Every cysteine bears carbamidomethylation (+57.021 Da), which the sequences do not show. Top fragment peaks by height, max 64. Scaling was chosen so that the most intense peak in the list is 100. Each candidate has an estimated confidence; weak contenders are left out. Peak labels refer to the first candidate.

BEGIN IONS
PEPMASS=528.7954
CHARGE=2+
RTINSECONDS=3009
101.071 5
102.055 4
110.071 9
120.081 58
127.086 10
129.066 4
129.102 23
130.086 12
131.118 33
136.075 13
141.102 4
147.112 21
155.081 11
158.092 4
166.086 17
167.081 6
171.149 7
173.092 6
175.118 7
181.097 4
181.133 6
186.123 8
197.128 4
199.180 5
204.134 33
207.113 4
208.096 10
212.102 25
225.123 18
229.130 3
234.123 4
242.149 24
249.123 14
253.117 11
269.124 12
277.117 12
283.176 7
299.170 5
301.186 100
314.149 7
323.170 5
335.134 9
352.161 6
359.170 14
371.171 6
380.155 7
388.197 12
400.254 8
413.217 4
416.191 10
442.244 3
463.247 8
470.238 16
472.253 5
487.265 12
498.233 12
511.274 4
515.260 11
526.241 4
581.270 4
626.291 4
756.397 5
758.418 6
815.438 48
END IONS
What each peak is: 101.071 is immonium Q | 120.081 is immonium F | 127.086 is internal GP-CO | 129.102 is y1-H2O | 130.086 is y1-NH3 | 147.112 is y1 | 155.081 is internal GP | 186.123 is y2-H2O | 197.128 is internal VP | 204.134 is y2 | 212.102 is internal PN | 225.123 is b2-NH3 | 242.149 is b2 | 269.124 is internal GPN | 283.176 is y3-H2O | 299.170 is b3 | 301.186 is y3 | 359.170 is internal PNF | 400.254 is y4 | 416.191 is internal GPNF | 472.253 is y9²⁺ | 756.397 is b7 | 758.418 is y7 | 815.438 is y8
Ranked matches: {"IQGPNFVPGK": "confident, 99%"}
Modifications: none
Molecular formula: C49H77N13O13
Monoisotopic mass: 1055.5764 Da
Error: -0.1 ppm
Backbone bonds with an ion: 7 of 9
From protein: BMA-EEF-2 (bma-eef-2, A0A0H5S693)
Taxon: Brugia malayi
Stretches of unproven order: P4-F6

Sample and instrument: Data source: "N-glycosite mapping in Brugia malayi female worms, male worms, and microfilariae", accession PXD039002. This one is from Brugia malayi. The sample: material: microfilariae; time: microfilariae; treatment: PNGase F deglycosylation in 18O water; extract: total tryptic peptides (no enrichment). Proteolysis was carried out with trypsin. Fragment spectra were generated by HCD and measured on Q Exactive.